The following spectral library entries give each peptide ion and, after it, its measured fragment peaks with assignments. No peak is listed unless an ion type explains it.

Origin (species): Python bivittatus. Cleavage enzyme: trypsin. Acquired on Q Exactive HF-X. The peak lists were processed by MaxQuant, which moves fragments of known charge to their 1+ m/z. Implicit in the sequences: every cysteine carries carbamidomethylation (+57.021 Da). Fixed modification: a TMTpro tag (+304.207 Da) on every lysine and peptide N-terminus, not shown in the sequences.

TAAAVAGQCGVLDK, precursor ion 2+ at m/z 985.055
305.214 25 tag ion
406.262 40 b1
451.320 100 y1
477.299 36 b2
520.341 8 a3
548.337 56 b3
566.347 39 y2
619.374 98 b4
679.431 48 y3
690.448 9 a5
718.442 90 b5
789.479 22 b6
835.520 10 y5
Chance of being right: 99%

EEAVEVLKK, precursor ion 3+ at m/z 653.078
305.214 68 tag ion
434.257 37 b1
451.320 100 y1
563.300 41 b2
634.337 46 b3
733.406 44 b4
862.448 75 b5
883.622 33 y2
961.515 37 b6
996.706 20 y3
1074.599 31 b7
1095.777 26 y4
1224.816 32 y5
1506.902 27 b8
Chance of being right: 99%

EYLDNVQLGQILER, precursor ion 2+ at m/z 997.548
175.119 37 y1
299.171 5 internal QLG
305.214 18 tag ion
406.262 9 a1
417.246 6 y3
434.257 43 b1
597.320 23 b2
710.404 14 b3
715.410 18 y6
825.432 39 b4
828.494 12 y7
939.472 22 b5
956.552 6 y8
1038.543 26 b6
1055.623 13 y9
1152.638 7 y10-NH3
1166.601 18 b7
1169.664 100 y10
1397.775 21 y12
Chance of being right: 99%